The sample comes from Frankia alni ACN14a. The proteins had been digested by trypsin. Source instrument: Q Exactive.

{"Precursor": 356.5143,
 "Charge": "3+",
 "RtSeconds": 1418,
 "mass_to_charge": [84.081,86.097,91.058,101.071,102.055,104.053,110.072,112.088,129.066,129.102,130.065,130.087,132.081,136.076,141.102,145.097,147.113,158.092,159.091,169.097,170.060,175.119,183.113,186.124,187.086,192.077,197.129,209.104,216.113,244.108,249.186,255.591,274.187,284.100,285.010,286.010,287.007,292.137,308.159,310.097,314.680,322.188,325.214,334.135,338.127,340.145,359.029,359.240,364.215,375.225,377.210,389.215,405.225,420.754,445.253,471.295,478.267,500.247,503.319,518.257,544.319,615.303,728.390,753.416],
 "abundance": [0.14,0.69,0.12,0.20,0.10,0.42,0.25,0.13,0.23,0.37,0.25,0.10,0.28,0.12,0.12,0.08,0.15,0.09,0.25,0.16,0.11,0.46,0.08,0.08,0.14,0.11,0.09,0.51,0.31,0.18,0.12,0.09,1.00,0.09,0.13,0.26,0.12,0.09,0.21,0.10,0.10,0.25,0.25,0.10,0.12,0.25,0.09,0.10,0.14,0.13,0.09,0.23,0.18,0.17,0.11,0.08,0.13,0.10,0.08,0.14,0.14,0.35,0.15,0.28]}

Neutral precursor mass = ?
1066.521 Da, i.e. (m/z − 1.00728) × 3.

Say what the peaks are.
y1+ +R (175.12) | y2+ +V (274.19) | y3+ +D (389.22) | y4+ +E (518.26) | y5++ +P (308.16) | y6+ +L (728.39) | b3+ +MAH (340.15) | y1-NH3+ (158.09) | y4-H2O+ (500.25) | AHL internal (322.19) | immonium L/I (86.10) | immonium E (102.06) | immonium M (104.05) | immonium H (110.07) | immonium R-NH3 (112.09)

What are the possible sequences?
- MAHLPEDVR 99%

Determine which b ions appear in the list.
b3.

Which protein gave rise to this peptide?
Histidine kinase/HSP90-like ATPase domain-containing protein (FRAAL6416, Q0RBZ1), residues 48 to 56.

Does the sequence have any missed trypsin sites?
None.